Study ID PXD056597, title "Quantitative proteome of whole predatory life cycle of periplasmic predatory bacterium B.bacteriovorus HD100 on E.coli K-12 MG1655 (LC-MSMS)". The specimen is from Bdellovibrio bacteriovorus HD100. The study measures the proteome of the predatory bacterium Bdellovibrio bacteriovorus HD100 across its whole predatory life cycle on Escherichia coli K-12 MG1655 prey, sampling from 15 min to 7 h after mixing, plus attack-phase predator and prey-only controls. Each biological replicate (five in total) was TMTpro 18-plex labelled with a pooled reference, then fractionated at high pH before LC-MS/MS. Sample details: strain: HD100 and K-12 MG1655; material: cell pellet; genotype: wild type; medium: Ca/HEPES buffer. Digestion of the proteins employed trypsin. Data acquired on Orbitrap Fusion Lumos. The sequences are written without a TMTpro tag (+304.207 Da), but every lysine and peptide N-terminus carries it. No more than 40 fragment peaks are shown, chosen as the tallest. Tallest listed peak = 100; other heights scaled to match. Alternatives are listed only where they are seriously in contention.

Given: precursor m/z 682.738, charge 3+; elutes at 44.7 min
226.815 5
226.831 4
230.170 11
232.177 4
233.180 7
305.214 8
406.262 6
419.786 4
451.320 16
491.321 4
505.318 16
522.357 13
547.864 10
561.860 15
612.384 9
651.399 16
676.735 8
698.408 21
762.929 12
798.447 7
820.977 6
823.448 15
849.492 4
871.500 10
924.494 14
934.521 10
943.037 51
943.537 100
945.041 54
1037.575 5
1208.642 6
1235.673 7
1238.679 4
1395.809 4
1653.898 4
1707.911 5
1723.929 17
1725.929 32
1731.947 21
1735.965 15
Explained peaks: 451.320 y1 +K; 522.357 y2 +A; 651.399 y3 +E; 823.448 y5 +GD; 924.494 y6 +T; 1037.575 y7 +L; 1208.642 y9 +GN; 820.977 y10^2 +K; 406.262 b1 +T; 419.786 b2^2 +K; 505.318 b4^2 +GN; 561.860 b5^2 +L; 612.384 b6^2 +T; 1395.809 b8 +GD; 698.408 b8^2; 762.929 b9^2 +E; 798.447 b10^2 +A; 676.735 prec-18^3; 305.214 cleaved tag
Candidates:
- TKGNLTGDEAK	near certain
Modified residues: only the fixed ones; Elemental formula: C70[13C]21H155N17[15N]6O28; Monoisotopic mass: 2045.1939 Da; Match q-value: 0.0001; From protein: DUF1844 domain-containing protein (Bd2799, Q6MJH8); Residues whose order the peaks leave open: G3-N4, G7-D8